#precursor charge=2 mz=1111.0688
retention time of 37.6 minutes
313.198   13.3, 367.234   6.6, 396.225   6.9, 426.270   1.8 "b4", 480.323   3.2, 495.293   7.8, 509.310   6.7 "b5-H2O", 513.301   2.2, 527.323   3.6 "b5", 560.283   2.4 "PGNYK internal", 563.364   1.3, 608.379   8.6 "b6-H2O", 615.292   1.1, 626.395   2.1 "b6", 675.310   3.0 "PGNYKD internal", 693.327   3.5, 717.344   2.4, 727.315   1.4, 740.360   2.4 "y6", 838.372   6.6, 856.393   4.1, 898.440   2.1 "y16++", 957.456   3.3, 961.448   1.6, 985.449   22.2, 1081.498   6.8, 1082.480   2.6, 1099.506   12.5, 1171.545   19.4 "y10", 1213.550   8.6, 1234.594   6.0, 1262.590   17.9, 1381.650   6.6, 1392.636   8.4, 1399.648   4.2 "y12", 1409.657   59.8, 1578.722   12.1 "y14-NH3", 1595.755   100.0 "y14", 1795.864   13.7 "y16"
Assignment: LAQITVPVNNPGNYKDYFPA (confidence 90%)
Modified residues: none; Calculated mass: 2220.1215 Da; Precursor mass error: +0.7 ppm; Bonds covered: 6 of 19; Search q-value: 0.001; Observed mass: 2220.123 Da; Termini: one end was not made by the enzyme; Order taken from the database: L1-I4, P7-V8, P11-Y14, K15-A20

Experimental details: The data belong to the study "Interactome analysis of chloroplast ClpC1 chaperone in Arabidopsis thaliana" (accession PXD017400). The analysed material came from Arabidopsis thaliana. The digest was prepared with trypsin. The instrument in this experiment was Q Exactive.